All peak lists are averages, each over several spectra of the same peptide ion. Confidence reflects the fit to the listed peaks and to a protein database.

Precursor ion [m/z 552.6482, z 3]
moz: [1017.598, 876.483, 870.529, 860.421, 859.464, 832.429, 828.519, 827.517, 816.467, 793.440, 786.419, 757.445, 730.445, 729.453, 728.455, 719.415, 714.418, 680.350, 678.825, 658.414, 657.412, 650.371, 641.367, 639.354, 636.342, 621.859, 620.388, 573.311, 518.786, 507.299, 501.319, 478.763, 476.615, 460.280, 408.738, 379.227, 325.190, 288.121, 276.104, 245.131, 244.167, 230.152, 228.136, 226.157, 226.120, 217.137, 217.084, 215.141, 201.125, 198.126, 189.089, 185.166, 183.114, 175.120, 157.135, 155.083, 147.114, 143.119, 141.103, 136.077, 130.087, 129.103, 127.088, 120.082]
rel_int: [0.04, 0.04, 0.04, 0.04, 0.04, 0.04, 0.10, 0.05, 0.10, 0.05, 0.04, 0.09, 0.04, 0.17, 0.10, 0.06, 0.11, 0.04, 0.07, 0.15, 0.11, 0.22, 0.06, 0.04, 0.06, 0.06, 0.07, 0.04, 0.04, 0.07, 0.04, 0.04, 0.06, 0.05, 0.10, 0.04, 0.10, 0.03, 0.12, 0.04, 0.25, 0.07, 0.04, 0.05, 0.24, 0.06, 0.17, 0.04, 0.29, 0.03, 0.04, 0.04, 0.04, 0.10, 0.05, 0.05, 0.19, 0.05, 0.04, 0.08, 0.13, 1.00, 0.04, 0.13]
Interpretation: DLKGPQFLHIMTKK
Match probability: 99%
Close rivals: -
Chemical formula: C76H126N20O19S; Monoisotopic mass: 1654.9229 Da; Bonds covered: 9 of 13; Source protein: 1-deoxy-D-xylulose-5-phosphate synthase (dxs, P77488); Residues whose order the peaks leave open: D1-L2, P5-Q6, M11-K13
Fragment matches:
129.103	y1-H2O
201.125	a2
650.371	y11(2+)
147.114	y1
120.082	immonium F
130.087	y1-NH3
714.418	y12(2+)
757.445	y6
507.299	y4
620.388	y5
476.615	y12(3+)
621.859	y10(2+)
641.367	y11-H2O(2+)
1017.598	y8
379.227	y6(2+)
870.529	y7
518.786	b9(2+)
639.354	b6
786.419	b7

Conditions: This sample is of Escherichia coli origin. The spectra were recorded with HCD fragmentation.